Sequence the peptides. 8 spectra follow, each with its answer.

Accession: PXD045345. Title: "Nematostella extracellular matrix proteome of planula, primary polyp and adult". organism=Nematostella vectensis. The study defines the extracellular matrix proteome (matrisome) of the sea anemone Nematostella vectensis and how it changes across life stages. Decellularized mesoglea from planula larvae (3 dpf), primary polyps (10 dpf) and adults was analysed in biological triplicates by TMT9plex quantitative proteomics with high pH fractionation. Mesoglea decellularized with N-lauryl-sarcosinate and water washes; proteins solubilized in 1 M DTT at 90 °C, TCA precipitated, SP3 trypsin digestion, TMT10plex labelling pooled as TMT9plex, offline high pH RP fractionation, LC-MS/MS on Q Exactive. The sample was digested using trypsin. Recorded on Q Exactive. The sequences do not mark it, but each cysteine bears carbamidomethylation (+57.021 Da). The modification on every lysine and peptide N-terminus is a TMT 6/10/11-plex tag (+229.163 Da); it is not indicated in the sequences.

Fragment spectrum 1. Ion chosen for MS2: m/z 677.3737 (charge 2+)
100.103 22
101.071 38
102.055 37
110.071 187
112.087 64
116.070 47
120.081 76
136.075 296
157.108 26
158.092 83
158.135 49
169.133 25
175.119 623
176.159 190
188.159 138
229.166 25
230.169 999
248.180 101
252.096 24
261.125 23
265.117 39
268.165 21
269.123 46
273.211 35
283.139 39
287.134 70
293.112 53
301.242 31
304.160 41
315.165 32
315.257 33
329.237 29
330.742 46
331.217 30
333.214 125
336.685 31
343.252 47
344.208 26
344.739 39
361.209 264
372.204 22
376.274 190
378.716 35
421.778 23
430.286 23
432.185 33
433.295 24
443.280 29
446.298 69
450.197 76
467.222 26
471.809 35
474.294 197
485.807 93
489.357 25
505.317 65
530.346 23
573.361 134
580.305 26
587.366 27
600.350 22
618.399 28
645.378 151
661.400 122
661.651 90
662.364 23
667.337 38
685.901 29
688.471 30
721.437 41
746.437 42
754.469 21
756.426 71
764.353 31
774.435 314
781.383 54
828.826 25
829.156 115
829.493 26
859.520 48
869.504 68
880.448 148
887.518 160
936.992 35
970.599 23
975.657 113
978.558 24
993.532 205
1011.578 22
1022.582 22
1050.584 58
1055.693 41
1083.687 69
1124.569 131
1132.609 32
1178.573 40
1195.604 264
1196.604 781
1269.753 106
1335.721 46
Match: MIVNSLYER
ID confidence: firm, 99%
Other contenders: none
Matched intensity: 49%
Bond coverage: 8 of 8
Ions assigned: 102.055 -> imm. E; 112.087 -> imm. R-NH3; 136.075 -> imm. Y; 157.108 -> y(1)-H2O; 158.092 -> y(1)-NH3; 175.119 -> y(1); 230.169 -> whole tag; 287.134 -> y(2)-NH3; 304.160 -> y(2); 315.165 -> int(NSL); 333.214 -> a(1); 361.209 -> b(1); 446.298 -> a(2); 450.197 -> y(3)-NH3; 467.222 -> y(3); 474.294 -> b(2); 573.361 -> b(3); 580.305 -> y(4); 667.337 -> y(5); 746.437 -> a(5); 756.426 -> b(5)-H2O; 764.353 -> y(6)-NH3; 774.435 -> b(5); 781.383 -> y(6); 859.520 -> a(6); 869.504 -> b(6)-H2O; 880.448 -> y(7); 887.518 -> b(6); 993.532 -> y(8); 1022.582 -> a(7); 1050.584 -> b(7)

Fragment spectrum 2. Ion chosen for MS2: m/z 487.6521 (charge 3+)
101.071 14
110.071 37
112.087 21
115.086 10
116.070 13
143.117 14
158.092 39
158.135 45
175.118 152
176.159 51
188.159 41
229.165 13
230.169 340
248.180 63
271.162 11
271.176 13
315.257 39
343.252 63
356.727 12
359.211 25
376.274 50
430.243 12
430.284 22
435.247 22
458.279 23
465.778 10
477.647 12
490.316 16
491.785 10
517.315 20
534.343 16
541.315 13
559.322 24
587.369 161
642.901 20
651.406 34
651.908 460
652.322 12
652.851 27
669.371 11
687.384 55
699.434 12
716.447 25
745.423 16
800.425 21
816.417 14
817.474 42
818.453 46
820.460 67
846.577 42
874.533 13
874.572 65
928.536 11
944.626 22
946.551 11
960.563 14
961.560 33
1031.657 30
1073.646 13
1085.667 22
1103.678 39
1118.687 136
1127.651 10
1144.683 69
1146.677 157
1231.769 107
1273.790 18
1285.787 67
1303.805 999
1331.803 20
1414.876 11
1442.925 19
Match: LSSKPNK
ID confidence: firm, 99%
Other contenders: none
Matched intensity: 24%
Bond coverage: 6 of 6
Ions assigned: 230.169 -> whole tag; 315.257 -> a(1); 343.252 -> b(1); 376.274 -> y(1); 430.284 -> b(2); 490.316 -> y(2); 517.315 -> b(3); 587.369 -> y(3); 846.577 -> a(4); 874.572 -> b(4); 944.626 -> y(4); 1031.657 -> y(5); 1085.667 -> b(6); 1118.687 -> y(6)

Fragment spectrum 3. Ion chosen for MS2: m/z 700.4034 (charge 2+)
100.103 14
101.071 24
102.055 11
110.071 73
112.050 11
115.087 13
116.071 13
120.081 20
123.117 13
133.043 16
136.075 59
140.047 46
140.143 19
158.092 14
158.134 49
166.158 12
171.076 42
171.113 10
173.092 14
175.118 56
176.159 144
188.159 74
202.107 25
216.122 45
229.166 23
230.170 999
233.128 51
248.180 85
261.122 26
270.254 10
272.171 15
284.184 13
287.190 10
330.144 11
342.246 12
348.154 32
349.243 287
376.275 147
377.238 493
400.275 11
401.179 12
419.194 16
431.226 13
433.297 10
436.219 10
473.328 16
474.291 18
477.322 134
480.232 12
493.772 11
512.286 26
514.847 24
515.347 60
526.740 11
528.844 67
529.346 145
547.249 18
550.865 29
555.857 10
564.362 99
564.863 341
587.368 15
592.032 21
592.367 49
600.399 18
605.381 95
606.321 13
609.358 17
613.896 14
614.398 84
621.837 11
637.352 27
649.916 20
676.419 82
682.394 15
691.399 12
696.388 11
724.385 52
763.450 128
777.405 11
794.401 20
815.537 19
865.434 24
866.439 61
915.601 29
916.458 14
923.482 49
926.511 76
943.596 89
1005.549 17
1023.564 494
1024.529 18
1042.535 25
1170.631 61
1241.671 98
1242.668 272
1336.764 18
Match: FPYSAQTK
ID confidence: firm, 99%
Other contenders: none
Matched intensity: 55%
Bond coverage: 7 of 7
Ions assigned: 101.071 -> imm. Q; 120.081 -> imm. F; 136.075 -> imm. Y; 230.170 -> whole tag; 330.144 -> int(PYS-H2O); 348.154 -> int(PYS); 349.243 -> a(1); 376.275 -> y(1); 377.238 -> b(1); 419.194 -> int(PYSA); 474.291 -> b(2); 477.322 -> y(2); 512.286 -> y(7)²⁺; 547.249 -> int(PYSAQ); 587.368 -> y(3)-H2O; 605.381 -> y(3); 609.358 -> a(3); 637.352 -> b(3); 676.419 -> y(4); 691.399 -> precursor-H2O²⁺; 696.388 -> a(4); 724.385 -> b(4); 763.450 -> y(5); 777.405 -> b(5)-H2O; 923.482 -> b(6); 926.511 -> y(6); 1005.549 -> y(7)-H2O; 1023.564 -> y(7); 1024.529 -> b(7)

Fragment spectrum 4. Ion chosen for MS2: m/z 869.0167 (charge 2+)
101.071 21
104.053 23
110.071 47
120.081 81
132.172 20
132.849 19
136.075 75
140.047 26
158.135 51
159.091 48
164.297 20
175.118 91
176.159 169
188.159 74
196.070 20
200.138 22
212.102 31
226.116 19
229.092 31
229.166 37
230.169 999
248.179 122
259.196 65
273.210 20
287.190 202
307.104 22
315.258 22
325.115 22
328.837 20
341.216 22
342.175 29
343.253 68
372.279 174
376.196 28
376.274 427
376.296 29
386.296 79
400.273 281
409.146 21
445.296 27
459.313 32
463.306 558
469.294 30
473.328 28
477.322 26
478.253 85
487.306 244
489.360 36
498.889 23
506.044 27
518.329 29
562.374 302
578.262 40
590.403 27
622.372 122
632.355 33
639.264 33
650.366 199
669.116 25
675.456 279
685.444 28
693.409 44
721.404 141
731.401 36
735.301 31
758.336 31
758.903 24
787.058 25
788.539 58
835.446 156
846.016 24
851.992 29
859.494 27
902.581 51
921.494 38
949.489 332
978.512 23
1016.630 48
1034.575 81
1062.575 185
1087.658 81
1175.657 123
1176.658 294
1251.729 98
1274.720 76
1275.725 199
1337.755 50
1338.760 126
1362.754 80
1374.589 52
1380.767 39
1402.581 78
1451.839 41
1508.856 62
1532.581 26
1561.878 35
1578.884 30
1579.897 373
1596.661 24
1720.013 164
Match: GLSYANNILVSK
ID confidence: firm, 99%
Other contenders: none
Matched intensity: 61%
Bond coverage: 11 of 11
Ions assigned: 136.075 -> imm. Y; 229.092 -> int(NN); 230.169 -> whole tag; 259.196 -> a(1); 287.190 -> b(1); 341.216 -> int(NIL); 342.175 -> int(NNI); 372.279 -> a(2); 376.274 -> y(1); 400.273 -> b(2); 445.296 -> y(2)-H2O; 459.313 -> a(3); 463.306 -> y(2); 469.294 -> b(3)-H2O; 487.306 -> b(3); 562.374 -> y(3); 622.372 -> a(4); 632.355 -> b(4)-H2O; 650.366 -> b(4); 675.456 -> y(4); 693.409 -> a(5); 721.404 -> b(5); 788.539 -> y(5); 835.446 -> b(6); 902.581 -> y(6); 921.494 -> a(7); 949.489 -> b(7); 1016.630 -> y(7); 1034.575 -> a(8); 1062.575 -> b(8); 1087.658 -> y(8); 1175.657 -> b(9); 1274.720 -> b(10); 1337.755 -> y(10)

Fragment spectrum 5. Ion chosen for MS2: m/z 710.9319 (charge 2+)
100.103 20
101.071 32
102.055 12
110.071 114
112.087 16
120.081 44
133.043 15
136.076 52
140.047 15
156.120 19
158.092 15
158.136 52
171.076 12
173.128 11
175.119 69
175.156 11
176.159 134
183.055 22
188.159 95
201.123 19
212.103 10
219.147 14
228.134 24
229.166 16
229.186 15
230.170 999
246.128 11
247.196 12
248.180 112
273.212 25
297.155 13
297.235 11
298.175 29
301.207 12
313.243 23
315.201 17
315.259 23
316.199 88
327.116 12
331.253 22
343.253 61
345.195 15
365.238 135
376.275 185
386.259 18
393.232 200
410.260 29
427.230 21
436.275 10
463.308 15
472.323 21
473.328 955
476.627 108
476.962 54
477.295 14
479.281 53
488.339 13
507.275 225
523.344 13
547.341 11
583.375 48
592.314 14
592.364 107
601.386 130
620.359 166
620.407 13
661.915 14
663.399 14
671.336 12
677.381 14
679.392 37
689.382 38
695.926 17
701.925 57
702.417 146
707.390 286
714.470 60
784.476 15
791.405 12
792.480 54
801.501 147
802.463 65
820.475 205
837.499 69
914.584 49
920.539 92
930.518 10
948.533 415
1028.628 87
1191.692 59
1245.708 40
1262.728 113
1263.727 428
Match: YNLSLQPK
ID confidence: firm, 99%
Other contenders: none
Matched intensity: 68%
Bond coverage: 7 of 7
Ions assigned: 101.071 -> imm. Q; 136.076 -> imm. Y; 173.128 -> int(LS-CO); 201.123 -> int(LS); 228.134 -> int(NL); 230.170 -> whole tag; 365.238 -> a(1); 376.275 -> y(1); 393.232 -> b(1); 473.328 -> y(2); 479.281 -> a(2); 507.275 -> b(2); 583.375 -> y(3)-H2O; 592.364 -> a(3); 601.386 -> y(3); 620.359 -> b(3); 679.392 -> a(4); 689.382 -> b(4)-H2O; 701.925 -> precursor-H2O²⁺; 702.417 -> precursor-NH3²⁺; 707.390 -> b(4); 714.470 -> y(4); 784.476 -> y(5)-NH3; 792.480 -> a(5); 801.501 -> y(5); 802.463 -> b(5)-H2O; 820.475 -> b(5); 914.584 -> y(6); 920.539 -> a(6); 930.518 -> b(6)-H2O; 948.533 -> b(6); 1028.628 -> y(7)

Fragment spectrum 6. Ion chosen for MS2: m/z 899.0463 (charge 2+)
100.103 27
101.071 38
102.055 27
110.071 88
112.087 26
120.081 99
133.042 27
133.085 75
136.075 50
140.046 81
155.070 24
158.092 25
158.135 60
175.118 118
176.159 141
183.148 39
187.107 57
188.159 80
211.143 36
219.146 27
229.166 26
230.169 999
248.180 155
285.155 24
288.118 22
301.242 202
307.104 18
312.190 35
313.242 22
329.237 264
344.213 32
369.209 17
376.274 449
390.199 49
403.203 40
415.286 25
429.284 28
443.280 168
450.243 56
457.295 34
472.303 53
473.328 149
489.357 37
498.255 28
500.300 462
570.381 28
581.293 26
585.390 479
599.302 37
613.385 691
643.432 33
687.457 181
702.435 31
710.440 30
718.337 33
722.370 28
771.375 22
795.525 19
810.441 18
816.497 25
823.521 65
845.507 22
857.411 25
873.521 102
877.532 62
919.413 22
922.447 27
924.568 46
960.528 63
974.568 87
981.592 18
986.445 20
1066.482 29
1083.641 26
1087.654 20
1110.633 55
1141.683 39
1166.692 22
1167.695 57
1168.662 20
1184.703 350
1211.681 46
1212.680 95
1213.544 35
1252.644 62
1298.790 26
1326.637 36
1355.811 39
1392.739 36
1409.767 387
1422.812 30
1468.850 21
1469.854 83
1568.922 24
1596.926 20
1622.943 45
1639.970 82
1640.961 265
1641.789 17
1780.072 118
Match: VNGLPLTGETPLK
ID confidence: firm, 99%
Other contenders: none
Matched intensity: 58%
Bond coverage: 12 of 12
Ions assigned: 102.055 -> imm. E; 230.169 -> whole tag; 285.155 -> int(NGL); 288.118 -> int(TGE); 301.242 -> a(1); 312.190 -> int(PLT); 329.237 -> b(1); 369.209 -> int(PLTG); 376.274 -> y(1); 415.286 -> a(2); 443.280 -> b(2); 472.303 -> a(3); 489.357 -> y(2); 498.255 -> int(PLTGE); 500.300 -> b(3); 585.390 -> a(4); 599.302 -> int(PLTGET); 613.385 -> b(4); 687.457 -> y(4); 710.440 -> b(5); 795.525 -> a(6); 816.497 -> y(5); 823.521 -> b(6); 873.521 -> y(6); 924.568 -> b(7); 974.568 -> y(7); 981.592 -> b(8); 1087.654 -> y(8); 1110.633 -> b(9); 1166.692 -> y(9)-H2O; 1184.703 -> y(9); 1211.681 -> b(10); 1468.850 -> y(12)

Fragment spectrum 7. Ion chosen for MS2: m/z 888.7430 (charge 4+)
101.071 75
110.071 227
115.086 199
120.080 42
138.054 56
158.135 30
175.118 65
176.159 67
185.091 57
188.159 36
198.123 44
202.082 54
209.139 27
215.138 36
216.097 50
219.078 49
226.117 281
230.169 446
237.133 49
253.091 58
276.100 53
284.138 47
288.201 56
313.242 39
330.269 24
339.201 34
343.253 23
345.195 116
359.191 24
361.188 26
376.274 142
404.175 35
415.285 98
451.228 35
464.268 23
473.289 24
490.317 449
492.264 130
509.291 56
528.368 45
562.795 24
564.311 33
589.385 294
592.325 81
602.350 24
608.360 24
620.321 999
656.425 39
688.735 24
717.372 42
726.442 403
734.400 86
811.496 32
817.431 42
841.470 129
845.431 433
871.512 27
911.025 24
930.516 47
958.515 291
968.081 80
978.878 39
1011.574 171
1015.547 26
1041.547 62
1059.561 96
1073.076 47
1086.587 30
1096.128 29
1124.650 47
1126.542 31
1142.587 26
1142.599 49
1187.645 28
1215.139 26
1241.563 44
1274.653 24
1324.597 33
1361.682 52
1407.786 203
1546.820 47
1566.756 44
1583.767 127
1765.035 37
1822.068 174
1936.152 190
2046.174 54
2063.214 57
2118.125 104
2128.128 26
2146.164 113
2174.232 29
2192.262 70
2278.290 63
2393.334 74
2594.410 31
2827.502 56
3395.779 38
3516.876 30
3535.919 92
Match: DFQPQITTNSQQIGKPWLGLDHVNK
ID confidence: firm, 99%
Other contenders: none
Matched intensity: 73%
Bond coverage: 21 of 24
Ions assigned: 101.071 -> imm. Q; 110.071 -> imm. H; 120.080 -> imm. F; 198.123 -> int(QP-CO); 202.082 -> int(NS); 209.139 -> int(HV-CO); 215.138 -> int(IT); 216.097 -> int(TN); 226.117 -> int(QP); 230.169 -> whole tag; 237.133 -> int(HV); 253.091 -> int(DH); 284.138 -> int(PW); 339.201 -> int(PQI); 345.195 -> b(1); 376.274 -> y(1); 404.175 -> int(TTNS); 415.285 -> int(GK); 464.268 -> a(2); 473.289 -> y(2)-NH3; 490.317 -> y(2); 492.264 -> b(2); 528.368 -> int(IGK); 589.385 -> y(3); 592.325 -> a(3); 620.321 -> b(3); 656.425 -> int(QIGK); 717.372 -> b(4); 726.442 -> y(4); 817.431 -> a(5); 841.470 -> y(5); 845.431 -> b(5); 930.516 -> a(6); 958.515 -> b(6); 968.081 -> y(13)²⁺; 1011.574 -> y(7); 1041.547 -> b(7)-H2O; 1059.561 -> b(7); 1073.076 -> b(15)²⁺; 1096.128 -> y(15)²⁺; 1124.650 -> y(8); 1142.599 -> b(8)-H2O; 1274.653 -> b(9); 1361.682 -> b(10); 1407.786 -> y(10); 1765.035 -> y(11); 1822.068 -> y(12); 2046.174 -> y(14)-NH3; 2063.214 -> y(14); 2128.128 -> b(15)-NH3; 2174.232 -> y(15)-NH3; 2278.290 -> y(16); 2594.410 -> y(19)

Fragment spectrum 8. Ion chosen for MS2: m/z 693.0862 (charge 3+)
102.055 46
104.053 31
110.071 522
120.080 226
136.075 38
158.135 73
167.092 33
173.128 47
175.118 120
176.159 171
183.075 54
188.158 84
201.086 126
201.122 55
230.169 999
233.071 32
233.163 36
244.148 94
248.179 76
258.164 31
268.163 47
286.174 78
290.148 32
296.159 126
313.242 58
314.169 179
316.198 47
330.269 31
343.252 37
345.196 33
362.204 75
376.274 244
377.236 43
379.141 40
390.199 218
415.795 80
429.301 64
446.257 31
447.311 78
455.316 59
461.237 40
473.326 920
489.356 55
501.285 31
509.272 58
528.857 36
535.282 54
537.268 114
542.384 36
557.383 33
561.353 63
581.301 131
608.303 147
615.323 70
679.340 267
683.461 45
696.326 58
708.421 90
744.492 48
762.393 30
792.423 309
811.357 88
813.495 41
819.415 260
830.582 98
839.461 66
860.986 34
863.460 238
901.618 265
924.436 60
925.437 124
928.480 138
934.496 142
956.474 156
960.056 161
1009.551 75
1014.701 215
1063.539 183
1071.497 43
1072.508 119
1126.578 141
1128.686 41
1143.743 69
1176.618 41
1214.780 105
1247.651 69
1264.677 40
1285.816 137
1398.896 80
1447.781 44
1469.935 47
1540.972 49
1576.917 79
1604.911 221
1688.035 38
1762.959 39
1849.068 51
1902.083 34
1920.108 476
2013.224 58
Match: CFAALAAEIAKPK
ID confidence: firm, 99%
Other contenders: none
Matched intensity: 56%
Bond coverage: 12 of 12
Ions assigned: 102.055 -> imm. E; 120.080 -> imm. F; 183.075 -> int(AE-H2O); 201.086 -> int(AE); 230.169 -> whole tag; 290.148 -> int(FAA); 296.159 -> int(AEI-H2O); 314.169 -> int(AEI); 362.204 -> a(1); 376.274 -> y(1); 390.199 -> b(1); 415.795 -> y(3)²⁺; 429.301 -> int(AK); 455.316 -> y(2)-H2O; 473.326 -> y(2); 509.272 -> a(2); 537.268 -> b(2); 542.384 -> int(IAK); 608.303 -> b(3); 679.340 -> b(4); 792.423 -> b(5); 830.582 -> y(3); 863.460 -> b(6); 901.618 -> y(4); 934.496 -> b(7); 1014.701 -> y(5); 1063.539 -> b(8); 1143.743 -> y(6); 1176.618 -> b(9); 1214.780 -> y(7); 1247.651 -> b(10); 1285.816 -> y(8); 1398.896 -> y(9); 1469.935 -> y(10); 1540.972 -> y(11); 1576.917 -> a(11); 1604.911 -> b(11); 1688.035 -> y(12)